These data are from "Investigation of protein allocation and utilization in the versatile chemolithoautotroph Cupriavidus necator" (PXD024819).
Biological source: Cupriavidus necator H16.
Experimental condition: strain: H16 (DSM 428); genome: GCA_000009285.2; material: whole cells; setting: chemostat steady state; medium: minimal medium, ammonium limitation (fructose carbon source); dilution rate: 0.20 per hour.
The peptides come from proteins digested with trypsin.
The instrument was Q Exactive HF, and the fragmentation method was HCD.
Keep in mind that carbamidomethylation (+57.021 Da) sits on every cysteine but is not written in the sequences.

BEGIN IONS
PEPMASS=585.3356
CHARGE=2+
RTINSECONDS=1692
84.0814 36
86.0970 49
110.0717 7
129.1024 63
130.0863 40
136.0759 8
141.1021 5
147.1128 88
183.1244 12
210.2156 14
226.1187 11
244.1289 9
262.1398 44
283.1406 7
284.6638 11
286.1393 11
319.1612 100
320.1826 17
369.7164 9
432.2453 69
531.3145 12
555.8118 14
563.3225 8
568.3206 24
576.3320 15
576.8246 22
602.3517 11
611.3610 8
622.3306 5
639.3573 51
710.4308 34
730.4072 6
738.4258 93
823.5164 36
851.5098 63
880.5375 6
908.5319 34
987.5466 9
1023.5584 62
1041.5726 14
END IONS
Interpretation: (+26.02)-RGTVQAVLGDK [0.80]
Peak identities:
  319.1612 y3
  738.4258 b7
  147.1128 y1
  432.2453 y4
  129.1024 y1-H2O
  851.5098 b8
  1023.5584 b10
  639.3573 b6
  86.0970 imm L/I
  262.1398 y2
  130.0863 y1-NH3
  823.5164 a8
  84.0814 imm K-NH3
  908.5319 b9
  710.4308 a7
  568.3206 b5
  576.8246 p-NH3++
  320.1826 b6++
  576.3320 p-H2O++
  183.1244 b1
  531.3145 y5
  286.1393 int(LGD)
  602.3517 y6
  284.6638 b5++
  369.7164 b7++
  987.5466 y10
  244.1289 y2-H2O
  611.3610 a6
  730.4072 y7
  880.5375 a9
  622.3306 b6-NH3